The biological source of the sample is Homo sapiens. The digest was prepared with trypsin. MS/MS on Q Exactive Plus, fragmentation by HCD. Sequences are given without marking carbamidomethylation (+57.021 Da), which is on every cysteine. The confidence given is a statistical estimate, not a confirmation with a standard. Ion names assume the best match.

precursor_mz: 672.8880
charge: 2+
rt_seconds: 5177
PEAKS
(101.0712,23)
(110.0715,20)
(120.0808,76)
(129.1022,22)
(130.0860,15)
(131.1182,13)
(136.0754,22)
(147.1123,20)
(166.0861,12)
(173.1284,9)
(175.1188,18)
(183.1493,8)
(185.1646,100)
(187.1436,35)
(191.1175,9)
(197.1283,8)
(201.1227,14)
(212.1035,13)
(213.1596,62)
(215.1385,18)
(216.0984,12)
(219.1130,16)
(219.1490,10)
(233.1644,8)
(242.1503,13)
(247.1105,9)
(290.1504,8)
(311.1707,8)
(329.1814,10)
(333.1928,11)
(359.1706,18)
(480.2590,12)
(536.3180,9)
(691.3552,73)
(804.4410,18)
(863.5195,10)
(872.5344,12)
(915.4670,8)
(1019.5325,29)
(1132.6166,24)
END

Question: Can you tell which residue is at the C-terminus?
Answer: K, lysine.

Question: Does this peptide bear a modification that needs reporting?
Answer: No, none to report.

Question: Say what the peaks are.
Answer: {"y1 +K": 147.1123, "y2 +W": 333.1928, "y3 +F": 480.2590, "y5 +PN": 691.3552, "y6 +L": 804.4410, "y8 +SQ": 1019.5325, "y9 +L": 1132.6166, "b2 +LV": 213.1596, "y1-H2O": 129.1022, "y1-NH3": 130.0860, "y7-NH3": 915.4670, "a2": 185.1646, "internal-LS-CO": 173.1284, "internal-LS": 201.1227, "internal-PN": 212.1035, "internal-SQ": 216.0984, "internal-QL": 242.1503, "internal-LSQ-H2O": 311.1707, "internal-LSQ": 329.1814, "internal-PNF": 359.1706, "immonium Q": 101.0712, "immonium F": 120.0808}

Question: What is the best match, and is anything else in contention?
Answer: LVLSQLPNFWK
How sure: confident, 99%
Also possible: none close

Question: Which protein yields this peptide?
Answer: Exocyst complex component 2 (EXOC2, Q96KP1), residues 458 to 468.